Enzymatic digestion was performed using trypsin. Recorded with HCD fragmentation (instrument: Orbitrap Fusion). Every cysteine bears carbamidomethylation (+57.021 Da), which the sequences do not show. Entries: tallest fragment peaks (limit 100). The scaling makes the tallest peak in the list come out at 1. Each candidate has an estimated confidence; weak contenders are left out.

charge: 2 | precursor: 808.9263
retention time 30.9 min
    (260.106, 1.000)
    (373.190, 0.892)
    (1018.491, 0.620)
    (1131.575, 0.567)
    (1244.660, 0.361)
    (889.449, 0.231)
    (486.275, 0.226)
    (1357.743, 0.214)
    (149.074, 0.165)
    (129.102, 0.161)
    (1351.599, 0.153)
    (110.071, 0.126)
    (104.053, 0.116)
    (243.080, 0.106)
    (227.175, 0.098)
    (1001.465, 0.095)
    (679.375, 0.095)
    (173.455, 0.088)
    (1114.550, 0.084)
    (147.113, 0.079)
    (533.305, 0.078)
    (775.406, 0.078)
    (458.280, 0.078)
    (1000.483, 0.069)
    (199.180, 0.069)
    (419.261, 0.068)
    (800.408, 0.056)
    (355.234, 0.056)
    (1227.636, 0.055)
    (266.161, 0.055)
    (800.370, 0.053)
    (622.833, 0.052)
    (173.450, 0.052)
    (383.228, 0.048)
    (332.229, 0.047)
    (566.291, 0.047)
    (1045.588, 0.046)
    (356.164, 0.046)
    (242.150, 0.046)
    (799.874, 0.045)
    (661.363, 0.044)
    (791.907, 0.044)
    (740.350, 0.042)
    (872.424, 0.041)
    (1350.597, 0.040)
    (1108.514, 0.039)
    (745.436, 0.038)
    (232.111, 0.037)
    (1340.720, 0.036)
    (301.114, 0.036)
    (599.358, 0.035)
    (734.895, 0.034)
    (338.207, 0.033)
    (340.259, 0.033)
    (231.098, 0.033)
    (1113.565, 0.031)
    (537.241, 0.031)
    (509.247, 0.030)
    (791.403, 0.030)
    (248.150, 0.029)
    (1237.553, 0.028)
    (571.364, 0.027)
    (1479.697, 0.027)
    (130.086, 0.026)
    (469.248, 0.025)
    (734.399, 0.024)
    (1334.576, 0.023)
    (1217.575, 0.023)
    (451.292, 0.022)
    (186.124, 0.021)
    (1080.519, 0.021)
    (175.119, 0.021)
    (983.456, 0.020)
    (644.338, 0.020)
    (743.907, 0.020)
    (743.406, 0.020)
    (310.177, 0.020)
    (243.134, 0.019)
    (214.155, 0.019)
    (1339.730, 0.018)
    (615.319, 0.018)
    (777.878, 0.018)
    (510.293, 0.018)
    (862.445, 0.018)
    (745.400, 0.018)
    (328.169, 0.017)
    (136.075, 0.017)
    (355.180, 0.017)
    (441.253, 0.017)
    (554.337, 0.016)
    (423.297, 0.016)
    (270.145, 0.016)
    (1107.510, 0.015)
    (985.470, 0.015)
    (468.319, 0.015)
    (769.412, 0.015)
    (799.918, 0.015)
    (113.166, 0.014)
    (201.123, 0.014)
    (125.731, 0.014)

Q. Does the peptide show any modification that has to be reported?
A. No.

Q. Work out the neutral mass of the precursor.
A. That works out to 1615.838 Da: (m/z − 1.00728) × 2.

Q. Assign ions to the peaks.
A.
b2: 260.11
b3: 373.19
y9: 1018.49
y10: 1131.58
y11: 1244.66
y8: 889.45
b4: 486.28
y12: 1357.74
y1-H2O: 129.10
M immonium: 104.05
b2-NH3: 243.08
internal-LL: 227.18
y9-NH3: 1001.47
y12²⁺: 679.38
y10-NH3: 1114.55
y1: 147.11
y5: 533.31
y7: 775.41
a4: 458.28
y9-H2O: 1000.48
internal-LL-CO: 199.18
y4: 419.26
p-NH3²⁺: 800.41
internal-QLL: 355.23
y11-NH3: 1227.64
y11²⁺: 622.83
y3: 332.23
y10²⁺: 566.29
b3-NH3: 356.16
internal-QL: 242.15
y6: 661.36
y8-NH3: 872.42
a2: 232.11
y12-NH3: 1340.72
b5: 599.36
y13-NH3²⁺: 734.90
internal-LLI: 340.26
y10-H2O: 1113.57
a5: 571.36
y1-NH3: 130.09
b4-NH3: 469.25
y13-H2O²⁺: 734.40
internal-GK: 186.12
y6-NH3: 644.34
y13²⁺ isotope: 743.91
y13²⁺: 743.41
internal-IE: 243.13
internal-QL-CO: 214.16
y12-H2O: 1339.73
b3-H2O: 355.18
internal-QLLI: 468.32
p-H2O²⁺: 799.92

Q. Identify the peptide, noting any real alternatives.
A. MQLLIENNQNSGKK, probability 0.99

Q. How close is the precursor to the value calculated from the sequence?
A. Computed m/z 808.9249, giving +1.8 ppm error.

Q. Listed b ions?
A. b2, b3, b4 and b5.

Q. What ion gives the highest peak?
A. Ion: b2. m/z: 260.106. Corresponds to the first 2 residues (MQ), charge 1+.